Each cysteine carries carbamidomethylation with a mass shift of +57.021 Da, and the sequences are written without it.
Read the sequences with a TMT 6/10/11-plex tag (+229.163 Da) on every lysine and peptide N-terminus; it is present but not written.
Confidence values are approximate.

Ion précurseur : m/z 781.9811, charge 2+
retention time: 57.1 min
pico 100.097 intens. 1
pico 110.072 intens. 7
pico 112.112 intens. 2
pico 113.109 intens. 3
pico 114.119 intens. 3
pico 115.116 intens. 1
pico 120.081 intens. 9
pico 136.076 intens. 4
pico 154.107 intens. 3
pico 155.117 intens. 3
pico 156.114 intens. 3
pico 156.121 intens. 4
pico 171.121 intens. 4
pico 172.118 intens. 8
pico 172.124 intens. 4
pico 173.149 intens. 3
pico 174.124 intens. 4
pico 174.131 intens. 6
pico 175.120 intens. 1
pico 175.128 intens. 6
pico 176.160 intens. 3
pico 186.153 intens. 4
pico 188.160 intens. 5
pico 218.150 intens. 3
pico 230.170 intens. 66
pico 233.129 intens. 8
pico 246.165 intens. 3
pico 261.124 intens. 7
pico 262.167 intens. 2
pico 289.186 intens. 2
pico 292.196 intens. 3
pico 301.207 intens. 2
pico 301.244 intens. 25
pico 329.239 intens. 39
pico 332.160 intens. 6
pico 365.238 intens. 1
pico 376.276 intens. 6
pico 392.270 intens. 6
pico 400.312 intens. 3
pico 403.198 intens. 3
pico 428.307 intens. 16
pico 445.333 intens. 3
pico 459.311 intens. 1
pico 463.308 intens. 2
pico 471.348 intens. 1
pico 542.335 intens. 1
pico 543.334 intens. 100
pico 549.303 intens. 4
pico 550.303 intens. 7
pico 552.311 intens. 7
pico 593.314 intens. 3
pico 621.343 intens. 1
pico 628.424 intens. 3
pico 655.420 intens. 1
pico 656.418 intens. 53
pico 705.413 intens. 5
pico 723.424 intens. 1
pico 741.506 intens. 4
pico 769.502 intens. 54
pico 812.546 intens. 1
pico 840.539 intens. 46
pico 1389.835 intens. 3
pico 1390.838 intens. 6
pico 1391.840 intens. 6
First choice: VVDLLAP(+15.99)YAK - 0.45
Observed mass: 1561.948 Da
Ion assignments: y1 +K 376.276, y4 +P(+15.99)YA 723.424, b1 +V 329.239, b2 +V 428.307, b3 +D 543.334, b4 +L 656.418, b5 +L 769.502, b6 +A 840.539, y4-H2O 705.413, a1 301.244, a2 400.312, a4 628.424, a5 741.506, a6 812.546, immonium Y 136.076, intact tag 230.170

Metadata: This sample is of Mus musculus origin. Conditions of this sample: strain: C57BL/6 background; material: tibialis anterior muscle; health: mixed: healthy and Duchenne muscular dystrophy models; multiplexed genotypes: wild type, mdx, mdx52 (3 mice each); fraction: IEF fraction 64. Proteins were digested with trypsin. These are HCD spectra acquired on Q Exactive.